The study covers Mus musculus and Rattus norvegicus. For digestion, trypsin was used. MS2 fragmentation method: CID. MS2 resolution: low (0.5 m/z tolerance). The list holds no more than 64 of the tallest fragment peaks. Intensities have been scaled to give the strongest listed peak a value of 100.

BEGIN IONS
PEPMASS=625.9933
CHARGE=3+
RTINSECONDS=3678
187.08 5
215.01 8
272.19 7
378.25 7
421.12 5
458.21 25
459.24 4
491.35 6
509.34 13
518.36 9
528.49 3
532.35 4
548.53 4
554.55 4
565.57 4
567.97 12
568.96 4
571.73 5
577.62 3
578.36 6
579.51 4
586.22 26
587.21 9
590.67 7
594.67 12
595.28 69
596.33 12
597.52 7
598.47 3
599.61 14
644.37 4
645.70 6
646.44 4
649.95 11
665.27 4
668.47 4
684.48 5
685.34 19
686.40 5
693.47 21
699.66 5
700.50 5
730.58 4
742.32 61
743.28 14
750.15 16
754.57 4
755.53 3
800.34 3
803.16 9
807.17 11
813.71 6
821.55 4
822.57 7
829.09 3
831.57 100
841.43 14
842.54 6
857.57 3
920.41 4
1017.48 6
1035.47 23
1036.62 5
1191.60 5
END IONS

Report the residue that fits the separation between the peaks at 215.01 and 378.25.
Measured gap 163.24 versus residue mass 163.06: a match to tyrosine (Y).

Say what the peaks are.
272.19 y2 | 458.21 y3 | 586.22 y4 | 685.34 y5 | 742.32 y6 | 841.43 y7 | 649.95 y12²⁺ | 693.47 y13²⁺ | 750.15 y14²⁺ | 831.57 y15²⁺ | 215.01 b2 | 378.25 b3 | 578.36 b5 | 665.27 b6 | 1035.47 b10 | 518.36 b10²⁺ | 567.97 b11²⁺ | 1191.60 b12 | 803.16 b15²⁺ | 1017.48 b10-H2O | 509.34 b10-H2O²⁺ | 187.08 a2 | 459.24 y3 M+1 | 587.21 y4 M+1 | 686.40 y5 M+1 | 743.28 y6 M+1 | 842.54 y7 M+1 | 1036.62 b10 M+1

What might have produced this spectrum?
  TIYLSSPDSAVGVQWPR, probability 99%

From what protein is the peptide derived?
Inactive tyrosine-protein kinase PRAG1 (Prag1, Q571I4, Mus musculus), residues 467 to 483 (other genes whose proteins hold it: 2).

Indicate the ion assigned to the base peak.
The peak at m/z 831.57 comes from y15²⁺, that is, the last 15 residues (YLSSPDSAVGVQWPR), charge 2+.